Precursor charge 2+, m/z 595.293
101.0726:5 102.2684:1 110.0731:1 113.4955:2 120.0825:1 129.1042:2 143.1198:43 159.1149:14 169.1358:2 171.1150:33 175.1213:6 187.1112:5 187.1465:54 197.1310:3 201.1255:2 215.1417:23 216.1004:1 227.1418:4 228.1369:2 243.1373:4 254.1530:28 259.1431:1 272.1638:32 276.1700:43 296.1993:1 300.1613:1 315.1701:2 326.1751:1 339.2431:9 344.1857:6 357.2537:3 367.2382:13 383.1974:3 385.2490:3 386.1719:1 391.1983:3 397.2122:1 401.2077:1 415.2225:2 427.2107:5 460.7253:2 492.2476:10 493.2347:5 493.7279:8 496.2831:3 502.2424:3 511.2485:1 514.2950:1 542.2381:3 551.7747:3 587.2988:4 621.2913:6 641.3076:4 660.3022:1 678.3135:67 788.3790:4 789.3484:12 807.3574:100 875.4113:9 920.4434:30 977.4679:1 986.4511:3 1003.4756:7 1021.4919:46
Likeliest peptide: SVQSFVDHDR (90%)
Modified residues: none
Formula: C50H76N16O18
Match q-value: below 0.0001
Measured neutral mass: 1188.571 Da
Order taken from the database: H8-D9
Matched peaks: 101.0726 [immonium Q]; 110.0731 [immonium H]; 120.0825 [immonium F]; 159.1149 [a2]; 175.1213 [y1]; 187.1112 [b2]; 315.1701 [b3]; 427.2107 [y3]; 493.2347 [y8-H2O++]; 493.7279 [y8-NH3++]; 502.2424 [y8++]; 542.2381 [y4]; 551.7747 [y9++]; 641.3076 [y5]; 788.3790 [y6]; 875.4113 [y7]; 986.4511 [y8-NH3]; 1003.4756 [y8]

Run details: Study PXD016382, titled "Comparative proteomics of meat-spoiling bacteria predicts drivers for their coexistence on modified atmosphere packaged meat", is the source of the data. Sample conditions: material: bacterial cells; medium: meat simulation medium; time: exponential growth phase. Enzyme: trypsin. Acquisition: HCD on Q Exactive HF-X.